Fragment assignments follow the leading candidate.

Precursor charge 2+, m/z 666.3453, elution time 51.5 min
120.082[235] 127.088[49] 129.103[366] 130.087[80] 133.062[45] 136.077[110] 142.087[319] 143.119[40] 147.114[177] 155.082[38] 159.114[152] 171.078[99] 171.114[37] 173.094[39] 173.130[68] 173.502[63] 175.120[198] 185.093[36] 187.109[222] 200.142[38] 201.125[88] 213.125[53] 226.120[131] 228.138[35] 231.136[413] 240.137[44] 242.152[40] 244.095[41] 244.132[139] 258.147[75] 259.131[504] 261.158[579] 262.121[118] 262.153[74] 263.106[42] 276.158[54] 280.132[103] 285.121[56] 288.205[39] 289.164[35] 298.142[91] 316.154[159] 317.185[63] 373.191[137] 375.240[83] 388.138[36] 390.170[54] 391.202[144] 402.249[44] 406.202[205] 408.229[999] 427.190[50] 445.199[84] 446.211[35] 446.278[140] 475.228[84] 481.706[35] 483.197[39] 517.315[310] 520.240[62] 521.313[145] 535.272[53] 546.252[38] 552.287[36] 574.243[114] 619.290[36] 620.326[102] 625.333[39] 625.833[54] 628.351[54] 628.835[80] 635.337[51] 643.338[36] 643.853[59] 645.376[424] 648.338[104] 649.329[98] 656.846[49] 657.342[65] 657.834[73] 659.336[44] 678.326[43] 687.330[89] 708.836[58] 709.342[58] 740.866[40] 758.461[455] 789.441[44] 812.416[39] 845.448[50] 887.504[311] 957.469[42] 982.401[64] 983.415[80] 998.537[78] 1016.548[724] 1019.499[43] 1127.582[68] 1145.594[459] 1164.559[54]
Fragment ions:
a1+	159.114
y1+	175.120
y2+	262.153
b2-H2O+	298.142
b2+	316.154
y3+	375.240
int. EEE	388.138
b3-H2O+	427.190
b3+	445.199
y4+	446.278
y5+	517.315
b4+	574.243
y6-NH3+	628.351
y6+	645.376
parent-H2O++	657.342
parent-NH3++	657.834
a5+	659.336
b5+	687.330
y7+	758.461
y8+	887.504
b8+	957.469
y9-H2O+	998.537
y9+	1016.548
y10-H2O+	1127.582
y10+	1145.594
What it could be:
  K(cm)EEELQAALSR | 0.75

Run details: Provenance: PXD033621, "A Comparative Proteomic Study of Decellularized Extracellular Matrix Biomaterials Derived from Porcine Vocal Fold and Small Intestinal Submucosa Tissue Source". Sample species: Sus scrofa. The sample: material: small intestinal submucosa; treatment: decellularized (commercial). The protein sample was treated with trypsin for digestion. Source instrument: Orbitrap Fusion.